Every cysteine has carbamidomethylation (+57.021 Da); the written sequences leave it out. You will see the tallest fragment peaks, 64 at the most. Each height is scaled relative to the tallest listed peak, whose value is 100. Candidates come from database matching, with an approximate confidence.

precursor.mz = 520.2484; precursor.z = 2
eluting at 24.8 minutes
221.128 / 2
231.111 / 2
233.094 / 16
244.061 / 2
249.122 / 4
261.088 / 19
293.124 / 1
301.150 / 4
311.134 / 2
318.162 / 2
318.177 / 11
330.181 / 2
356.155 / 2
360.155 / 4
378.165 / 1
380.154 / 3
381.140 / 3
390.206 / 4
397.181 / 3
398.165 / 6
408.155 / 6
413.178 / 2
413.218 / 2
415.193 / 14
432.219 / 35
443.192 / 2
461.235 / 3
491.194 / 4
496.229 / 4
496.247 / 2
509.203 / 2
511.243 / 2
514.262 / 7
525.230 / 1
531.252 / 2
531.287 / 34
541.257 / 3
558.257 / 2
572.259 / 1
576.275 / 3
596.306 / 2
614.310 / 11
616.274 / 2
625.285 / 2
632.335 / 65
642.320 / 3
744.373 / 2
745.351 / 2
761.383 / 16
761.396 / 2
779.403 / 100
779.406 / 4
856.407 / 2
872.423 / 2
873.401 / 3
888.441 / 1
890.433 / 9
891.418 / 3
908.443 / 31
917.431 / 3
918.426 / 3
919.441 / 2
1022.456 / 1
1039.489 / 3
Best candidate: MEFTVNNGK [99%]
Mods: none
Molecular formula: C44H70N12O15S
Calculated mass: 1038.4804 Da
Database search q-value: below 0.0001
From protein: DNA-directed RNA polymerase subunit alpha (rpoA, B8H4F8)
Peak annotations:
ion	m/z
FT-CO internal	221.128
FT-H2O internal	231.111
a2	233.094
FT internal	249.122
b2	261.088
y3-NH3	301.150
y3	318.177
EFT-H2O internal	360.155
EFT internal	378.165
y7 2+	390.206
b3	408.155
y4-NH3	415.193
y4	432.219
b4-H2O	491.194
b4	509.203
precursor-H2O 2+	511.243
y5-NH3	514.262
y5	531.287
y6	632.335
y7-H2O	761.396
y7	779.406
y8-H2O	890.433
y8-NH3	891.418
y8	908.443
precursor	1039.489

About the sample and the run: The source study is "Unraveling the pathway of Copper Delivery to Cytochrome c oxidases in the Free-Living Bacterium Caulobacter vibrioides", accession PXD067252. The sample was sourced from Caulobacter vibrioides NA1000. Sample conditions: strain: NA1000; material: whole cells. The proteins were cleaved with trypsin. Source instrument: timsTOF Pro.